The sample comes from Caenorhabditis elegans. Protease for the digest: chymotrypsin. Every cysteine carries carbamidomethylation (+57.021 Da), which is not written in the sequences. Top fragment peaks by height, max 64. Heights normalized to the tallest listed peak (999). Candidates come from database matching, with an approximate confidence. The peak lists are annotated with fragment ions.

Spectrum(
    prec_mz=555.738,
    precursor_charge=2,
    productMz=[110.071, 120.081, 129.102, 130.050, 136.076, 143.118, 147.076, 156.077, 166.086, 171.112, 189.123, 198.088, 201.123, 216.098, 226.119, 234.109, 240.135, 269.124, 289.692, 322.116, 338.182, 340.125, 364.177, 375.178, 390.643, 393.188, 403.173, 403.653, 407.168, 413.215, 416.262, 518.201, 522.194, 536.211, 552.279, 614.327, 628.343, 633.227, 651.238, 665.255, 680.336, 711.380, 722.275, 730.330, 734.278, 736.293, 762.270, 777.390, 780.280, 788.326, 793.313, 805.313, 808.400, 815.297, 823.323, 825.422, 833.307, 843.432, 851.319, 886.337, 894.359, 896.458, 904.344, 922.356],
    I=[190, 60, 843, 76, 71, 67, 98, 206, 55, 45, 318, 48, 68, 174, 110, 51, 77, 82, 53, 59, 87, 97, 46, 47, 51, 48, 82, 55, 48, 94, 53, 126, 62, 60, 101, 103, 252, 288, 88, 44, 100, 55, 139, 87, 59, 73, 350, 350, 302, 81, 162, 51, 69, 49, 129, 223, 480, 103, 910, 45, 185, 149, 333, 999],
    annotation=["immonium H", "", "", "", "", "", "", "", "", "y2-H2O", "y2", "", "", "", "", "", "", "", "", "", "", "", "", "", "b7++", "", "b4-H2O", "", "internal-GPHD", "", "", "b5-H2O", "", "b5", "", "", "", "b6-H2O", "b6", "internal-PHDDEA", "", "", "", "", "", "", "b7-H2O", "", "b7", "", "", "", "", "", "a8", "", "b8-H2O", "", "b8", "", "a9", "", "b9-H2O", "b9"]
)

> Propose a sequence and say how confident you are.
EGPHDDEAAVA
Est. probability: 0.99

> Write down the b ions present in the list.
b5, b6, b7, b8 and b9.

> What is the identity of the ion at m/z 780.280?
The signal at m/z 780.280 is annotated b7: the first 7 residues (EGPHDDE), charge 1+.

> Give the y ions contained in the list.
y2.

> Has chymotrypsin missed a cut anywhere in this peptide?
Missed sites: 0.